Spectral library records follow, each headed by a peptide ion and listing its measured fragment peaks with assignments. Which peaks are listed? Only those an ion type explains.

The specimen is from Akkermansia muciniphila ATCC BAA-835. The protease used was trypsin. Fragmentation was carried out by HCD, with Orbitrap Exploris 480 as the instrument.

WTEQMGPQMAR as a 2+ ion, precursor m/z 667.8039
101.071	40	imm(Q)
159.092	48	imm(W)
175.119	11	y1+
246.156	10	y2+
260.139	10	a2+
288.134	14	b2+
377.197	9	y3+
399.166	11	b3-H2O+
602.308	31	y5+
659.329	100	y6+
790.368	55	y7+
901.396	11	y8-NH3+
918.430	41	y8+
1047.472	60	y9+
1148.520	34	y10+
Estimated confidence: 99%

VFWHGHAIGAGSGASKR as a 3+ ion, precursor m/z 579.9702
110.071	33	imm(H)
120.081	37	imm(F)
159.092	22	imm(W)
175.119	14	y1+
195.088	6	internal HG
209.104	5	internal HA
219.151	31	a2+
247.142	7	b2+
303.172	6	y6++
324.145	8	internal WH
331.683	9	y7++
367.201	6	y8++
382.685	20	b6++
390.250	5	y3+
395.713	8	y9++
418.204	36	b7++
452.252	5	y10++
474.745	9	b8++
497.924	12	y15+++
503.257	19	b9++
518.308	18	y5+
538.773	6	b10++
546.946	10	y16+++
556.304	8	y12++
567.287	8	b11++
574.296	5	parent-NH3+++
584.812	17	y13++
605.336	16	y6+
653.343	37	y14++
662.358	47	y7+
733.394	19	y8+
737.382	6	y15-H2O++
737.872	6	y15-NH3++
746.382	40	y15++
764.365	12	b6+
772.411	6	y9-H2O+
790.417	100	y9+
819.916	14	y16++
835.402	28	b7+
903.502	19	y10+
974.539	13	y11+
1168.616	11	y13+
Estimated confidence: 99%

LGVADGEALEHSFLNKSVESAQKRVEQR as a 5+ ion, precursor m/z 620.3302
110.071	30	imm(H)
143.118	46	a2+
171.113	68	b2+
175.119	20	y1+
270.181	30	b3+
303.178	23	y2+
551.310	20	y9++
615.831	40	y10++
665.365	42	y11++
715.050	44	y18+++
758.065	41	y19+++
819.444	73	y21+++
829.947	28	y14++
862.459	20	y22+++
881.468	91	y23+++
919.804	71	y24+++
943.483	100	y25+++
1003.548	20	y17++
Estimated confidence: 99%